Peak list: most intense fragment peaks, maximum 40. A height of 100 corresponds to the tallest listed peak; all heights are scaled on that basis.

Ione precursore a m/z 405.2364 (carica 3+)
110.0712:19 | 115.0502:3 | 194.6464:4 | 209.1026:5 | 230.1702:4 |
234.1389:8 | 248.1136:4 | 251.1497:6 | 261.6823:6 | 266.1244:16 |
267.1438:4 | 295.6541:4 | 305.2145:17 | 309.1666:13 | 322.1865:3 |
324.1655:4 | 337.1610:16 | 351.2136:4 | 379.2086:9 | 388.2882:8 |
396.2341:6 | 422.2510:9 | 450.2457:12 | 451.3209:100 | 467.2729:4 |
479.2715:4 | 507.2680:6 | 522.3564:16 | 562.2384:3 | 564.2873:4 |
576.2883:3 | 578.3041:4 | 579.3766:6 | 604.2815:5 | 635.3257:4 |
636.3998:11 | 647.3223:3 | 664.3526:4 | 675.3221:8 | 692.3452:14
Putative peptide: AGAHLQGGAK(+304.21), highly likely; or AGHALQGGAK(+304.21), less likely
The peaks leave doubt about the order of one residue pair.
Formula: C46[13C]7H89N15[15N]2O15 | Error: -2.1 ppm | Measured neutral mass: 1212.687 Da
Interpreted peaks for the leading candidate: y1 = 451.32 | imm H = 110.07 | whole tag = 305.21 | internal GAH = 266.12 | y2 = 522.36 | b4 = 337.16 | b8 = 692.35 | a4 = 309.17 | b5 = 450.25 | y4 = 636.40 | internal HLQ = 379.21 | a5 = 422.25 | b8-NH3 = 675.32 | internal HL = 251.15 | y2^2 = 261.68 | y3 = 579.38 | internal AH = 209.10 | a8 = 664.35 | b7 = 635.33 | b6 = 578.30 | internal AHL = 322.19 | internal GG = 115.05

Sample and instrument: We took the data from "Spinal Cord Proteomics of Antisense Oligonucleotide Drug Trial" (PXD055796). Taxon: Homo sapiens. Proteins were proteolysed with trypsin. Data were collected with HCD fragmentation on Orbitrap Astral.